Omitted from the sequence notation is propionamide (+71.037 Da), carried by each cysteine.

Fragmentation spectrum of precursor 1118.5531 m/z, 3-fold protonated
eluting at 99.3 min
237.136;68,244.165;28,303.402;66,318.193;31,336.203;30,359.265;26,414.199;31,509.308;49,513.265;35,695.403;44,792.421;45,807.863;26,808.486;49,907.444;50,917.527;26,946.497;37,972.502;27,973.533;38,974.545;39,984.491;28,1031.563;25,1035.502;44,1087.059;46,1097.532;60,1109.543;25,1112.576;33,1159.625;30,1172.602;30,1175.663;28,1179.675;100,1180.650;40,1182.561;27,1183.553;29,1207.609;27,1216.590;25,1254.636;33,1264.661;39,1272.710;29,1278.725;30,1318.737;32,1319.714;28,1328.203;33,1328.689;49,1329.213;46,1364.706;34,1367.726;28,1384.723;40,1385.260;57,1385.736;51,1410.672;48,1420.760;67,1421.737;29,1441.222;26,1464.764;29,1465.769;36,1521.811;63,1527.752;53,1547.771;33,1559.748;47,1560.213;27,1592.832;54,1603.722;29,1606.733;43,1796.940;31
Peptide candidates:
1. HVVLDEVDQM[Oxidation]LDM[Oxidation]GFADQVEEILSVAYKK [very high, 99%]
Elemental formula: C147H233N35O50S2
Calculated monoisotopic mass: 3352.6207 Da
Precursor error: +5.0 ppm
Intensity explained: 34%
Bonds covered: 16 of 28
From protein: Nucleolar RNA helicase 2 (DDX21, Q9NR30)
Protein's organism: Homo sapiens
Measured neutral mass: 3352.637 Da
Labelled peaks: 237.136 b(2) | 318.193 b(3)-H2O | 336.203 b(3) | 414.199 internal ADQV | 509.308 y(4) | 695.403 y(6) | 792.421 b(7) | 807.863 b(14)++ | 808.486 y(7) | 907.444 b(8) | 972.502 y(17)++ | 1035.502 b(9) | 1179.675 y(10) | 1182.561 b(10) | 1278.725 y(11) | 1410.672 b(12) | 1521.811 y(13) | 1592.832 y(14) | 1796.940 y(16)

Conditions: Sample origin: Homo sapiens. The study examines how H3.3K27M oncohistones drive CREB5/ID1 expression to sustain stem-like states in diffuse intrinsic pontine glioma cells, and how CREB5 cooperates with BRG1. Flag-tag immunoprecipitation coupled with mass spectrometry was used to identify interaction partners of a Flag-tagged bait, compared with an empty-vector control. Experimental condition: material: anti-Flag immunoprecipitate from whole-cell lysate; extract: Flag affinity pull-down, SDS-PAGE gel bands. Proteins were proteolysed with trypsin. The fragmentation method was HCD, and the measurements were made on Q Exactive HF.